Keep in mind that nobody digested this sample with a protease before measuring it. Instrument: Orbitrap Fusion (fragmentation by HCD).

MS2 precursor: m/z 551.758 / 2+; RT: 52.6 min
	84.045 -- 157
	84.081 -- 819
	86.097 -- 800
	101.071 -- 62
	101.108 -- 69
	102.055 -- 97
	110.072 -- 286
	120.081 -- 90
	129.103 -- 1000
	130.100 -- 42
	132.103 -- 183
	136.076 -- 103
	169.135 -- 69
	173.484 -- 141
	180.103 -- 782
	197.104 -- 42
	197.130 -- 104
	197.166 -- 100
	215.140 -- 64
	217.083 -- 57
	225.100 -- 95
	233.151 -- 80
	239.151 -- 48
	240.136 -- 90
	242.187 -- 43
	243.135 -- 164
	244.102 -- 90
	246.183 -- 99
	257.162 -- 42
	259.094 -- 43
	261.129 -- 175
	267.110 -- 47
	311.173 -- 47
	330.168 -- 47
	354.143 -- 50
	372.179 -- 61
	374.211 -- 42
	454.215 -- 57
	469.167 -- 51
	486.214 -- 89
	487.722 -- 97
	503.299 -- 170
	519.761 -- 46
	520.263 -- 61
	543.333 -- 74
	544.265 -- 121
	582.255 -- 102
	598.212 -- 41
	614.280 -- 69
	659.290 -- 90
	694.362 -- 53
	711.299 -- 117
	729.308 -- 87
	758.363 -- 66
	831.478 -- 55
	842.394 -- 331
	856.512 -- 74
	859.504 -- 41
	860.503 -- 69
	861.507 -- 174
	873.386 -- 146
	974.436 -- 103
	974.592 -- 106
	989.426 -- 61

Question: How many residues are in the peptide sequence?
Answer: 9 amino acid residues.

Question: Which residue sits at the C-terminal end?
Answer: That is leucine or isoleucine (L/I).

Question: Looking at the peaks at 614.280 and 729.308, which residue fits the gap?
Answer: The step is 115.028; aspartate (D) has residue mass 115.027 and matches it.

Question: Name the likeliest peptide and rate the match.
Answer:
1) LM(ox)LDSHEEL: 99%

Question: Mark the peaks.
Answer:
| m/z | ion |
|---|---|
| 84.05 | E-H2O immonium |
| 86.10 | L/I immonium |
| 102.06 | E immonium |
| 110.07 | H immonium |
| 132.10 | y1 |
| 197.13 | b2-CH4SO |
| 243.14 | y2-H2O |
| 261.13 | b2 |
| 354.14 | int. SHE |
| 372.18 | y3-H2O |
| 374.21 | b3 |
| 469.17 | int. DSHE |
| 486.21 | b8^2 |
| 519.76 | p-CH4SO^2 |
| 614.28 | y5 |
| 711.30 | y6-H2O |
| 729.31 | y6 |
| 842.39 | y7 |
| 989.43 | y8 |

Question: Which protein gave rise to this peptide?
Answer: Cytoplasmic dynein 1 heavy chain 1 (DYNC1H1, Q14204), residues 3042 to 3050.

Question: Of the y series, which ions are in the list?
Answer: y1, y5, y6, y7 and y8.